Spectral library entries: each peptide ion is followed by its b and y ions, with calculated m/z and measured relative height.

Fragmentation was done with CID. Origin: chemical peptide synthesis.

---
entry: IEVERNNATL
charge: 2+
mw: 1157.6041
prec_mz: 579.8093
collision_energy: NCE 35
mz_array: [233.150, 243.134, 304.187, 314.177, 342.202, 371.198, 409.212, 418.230, 428.220, 463.738, 471.245, 514.262, 523.267, 532.273, 627.346, 688.374, 741.389, 817.416, 855.432, 916.485, 926.469, 1027.517, 1045.527]
intensity_array: [24, 32, 2, 1, 5, 1, 1, 1, 2, 17, 4, 100, 2, 2, 6, 8, 4, 12, 8, 36, 52, 6, 2]
assignment: ["y2", "b2", "y3", "b5++", "b3", "b6++", "y7++", "y4", "b7++", "b8++", "b4", "b9++", "y9++", "y5", "b5", "y6", "b6", "y7", "b7", "y8", "b8", "b9", "y9"]

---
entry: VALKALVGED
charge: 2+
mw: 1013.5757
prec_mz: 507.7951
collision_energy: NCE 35
mz_array: [171.113, 242.168, 263.087, 284.197, 320.109, 348.244, 366.200, 376.755, 412.292, 419.177, 422.742, 441.276, 458.261, 483.329, 532.261, 596.413, 603.298, 695.481, 731.393, 752.503, 844.477, 881.545, 915.515]
intensity_array: [11, 2, 3, 6, 38, 1, 1, 1, 8, 37, 9, 68, 1, 4, 4, 45, 11, 100, 14, 9, 50, 19, 5]
assignment: ["b2", "b5++", "y2", "b3", "y3", "b7++", "y7++", "b8++", "b4", "y4", "y8++", "b9++", "y9++", "b5", "y5", "b6", "y6", "b7", "y7", "b8", "y8", "b9", "y9"]

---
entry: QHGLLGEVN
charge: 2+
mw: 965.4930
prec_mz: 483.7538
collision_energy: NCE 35
mz_array: [232.129, 266.125, 323.146, 361.172, 368.193, 417.727, 418.193, 436.230, 531.277, 549.314, 606.336, 644.361, 701.383, 735.378, 834.447, 838.442]
intensity_array: [22, 1, 1, 3, 2, 55, 55, 7, 11, 21, 5, 1, 2, 37, 100, 1]
assignment: ["y2", "b2", "b3", "y3", "b7++", "b8++", "y4", "b4", "y5", "b5", "b6", "y6", "y7", "b7", "b8", "y8"]

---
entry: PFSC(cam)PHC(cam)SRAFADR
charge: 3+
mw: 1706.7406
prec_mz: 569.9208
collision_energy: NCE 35
mz_array: [175.119, 181.095, 245.128, 254.629, 290.146, 290.148, 332.160, 361.183, 368.198, 411.714, 443.670, 487.186, 491.730, 492.191, 508.251, 565.237, 579.289, 589.244, 600.755, 608.786, 674.290, 688.801, 709.808, 726.303, 732.317, 735.390, 767.322, 805.851, 822.422, 886.333, 973.365, 982.452, 1119.511, 1129.467]
intensity_array: [4, 1, 6, 1, 1, 1, 5, 1, 1, 3, 1, 3, 3, 4, 2, 1, 1, 1, 2, 33, 1, 15, 3, 1, 100, 1, 18, 29, 1, 1, 1, 1, 1, 1]
assignment: ["y1", "y3++", "b2", "y4++", "y2", "y5++", "b3", "y3", "y6++", "y7++", "b7++", "b8++", "y8++", "b4", "y4", "b9++", "y5", "b5", "b10++", "y10++", "b11++", "y11++", "b12++", "b6", "y12++", "y6", "b13++", "y13++", "y7", "b7", "b8", "y8", "y9", "b9"]

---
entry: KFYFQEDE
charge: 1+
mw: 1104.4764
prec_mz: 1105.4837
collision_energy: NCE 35
mz_array: [392.130, 439.234, 520.189, 586.302, 667.257, 714.361, 830.320, 843.404, 958.430, 977.389]
intensity_array: [1, 8, 8, 18, 12, 16, 17, 41, 100, 12]
assignment: ["y3", "b3", "y4", "b4", "y5", "b5", "y6", "b6", "b7", "y7"]